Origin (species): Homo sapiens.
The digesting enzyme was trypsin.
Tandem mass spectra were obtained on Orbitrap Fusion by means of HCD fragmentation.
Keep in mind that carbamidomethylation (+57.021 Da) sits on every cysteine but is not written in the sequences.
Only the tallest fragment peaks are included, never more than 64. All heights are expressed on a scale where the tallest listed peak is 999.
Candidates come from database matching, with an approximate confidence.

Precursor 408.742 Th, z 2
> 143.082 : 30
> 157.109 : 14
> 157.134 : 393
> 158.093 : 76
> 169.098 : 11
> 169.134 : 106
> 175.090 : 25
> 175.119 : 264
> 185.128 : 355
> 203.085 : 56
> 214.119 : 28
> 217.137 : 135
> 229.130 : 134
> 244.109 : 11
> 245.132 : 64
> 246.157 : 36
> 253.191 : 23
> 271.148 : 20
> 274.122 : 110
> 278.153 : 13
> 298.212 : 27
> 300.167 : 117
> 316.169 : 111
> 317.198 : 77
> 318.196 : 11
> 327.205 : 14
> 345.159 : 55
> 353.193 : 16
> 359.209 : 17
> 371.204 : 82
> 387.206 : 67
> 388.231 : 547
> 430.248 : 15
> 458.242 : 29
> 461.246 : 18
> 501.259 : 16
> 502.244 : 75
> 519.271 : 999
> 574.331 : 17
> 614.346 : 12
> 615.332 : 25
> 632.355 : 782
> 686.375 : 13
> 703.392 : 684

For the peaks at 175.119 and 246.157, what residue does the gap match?
Spacing 71.038 -> alanine (A), residue mass 71.037.

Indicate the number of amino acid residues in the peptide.
Its length is 8 residues.

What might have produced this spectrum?
IAIMAAAR, 99%

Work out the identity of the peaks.
143.082 internal AA; 157.109 y_1-H2O; 157.134 a_2; 158.093 y_1-NH3; 175.090 internal MA-CO; 175.119 y_1; 185.128 b_2; 203.085 internal MA; 214.119 internal AAA; 217.137 internal IM-CO; 229.130 y_2-NH3; 245.132 internal IM; 246.157 y_2; 274.122 internal MAA; 298.212 b_3; 300.167 y_3-NH3; 316.169 internal AIM; 345.159 internal MAAA; 371.204 y_4-NH3; 387.206 internal AIMA; 388.231 y_4; 502.244 y_5-NH3; 519.271 y_5; 615.332 y_6-NH3; 632.355 y_6; 703.392 y_7

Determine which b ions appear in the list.
b2 and b3.